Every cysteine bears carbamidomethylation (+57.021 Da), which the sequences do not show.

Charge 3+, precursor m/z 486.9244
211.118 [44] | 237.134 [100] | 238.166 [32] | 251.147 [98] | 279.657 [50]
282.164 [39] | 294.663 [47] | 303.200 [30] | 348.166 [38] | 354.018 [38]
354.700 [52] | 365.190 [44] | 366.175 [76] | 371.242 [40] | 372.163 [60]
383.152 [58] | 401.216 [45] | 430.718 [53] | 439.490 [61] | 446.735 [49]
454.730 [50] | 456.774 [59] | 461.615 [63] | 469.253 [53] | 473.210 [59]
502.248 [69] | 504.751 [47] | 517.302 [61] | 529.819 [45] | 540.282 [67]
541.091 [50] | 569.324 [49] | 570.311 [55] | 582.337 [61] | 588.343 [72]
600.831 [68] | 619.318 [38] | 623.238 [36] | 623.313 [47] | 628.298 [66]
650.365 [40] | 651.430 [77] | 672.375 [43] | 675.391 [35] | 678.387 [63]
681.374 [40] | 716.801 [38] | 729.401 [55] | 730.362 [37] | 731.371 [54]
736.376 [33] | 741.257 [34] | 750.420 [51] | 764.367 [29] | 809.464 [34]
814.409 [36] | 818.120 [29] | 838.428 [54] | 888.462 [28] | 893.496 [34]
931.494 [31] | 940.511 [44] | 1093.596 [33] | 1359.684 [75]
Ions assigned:
y_3	469.25
y_4	582.34
y_5	729.40
y_8	1093.60
y_10	1359.68
b_3	366.18
b_6	730.36
b_3-H2O	348.17
Suggested sequence: VEHLHNFIFFR
Confidence: 0.65
Other possibilities: something else (0.35)
Neutral mass: 1457.751 Da

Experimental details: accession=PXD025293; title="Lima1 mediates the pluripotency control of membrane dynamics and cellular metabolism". This one is from Mus musculus. Sample conditions: treatment: proximity-dependent biotinylation of Lima1 interactors; extract: anti-biotin antibody enrichment of biotinylated peptides. Cleavage enzyme: trypsin. Measured on timsTOF Pro. Multiply charged fragments may be listed at their singly charged m/z, since the data were charge-deconvoluted.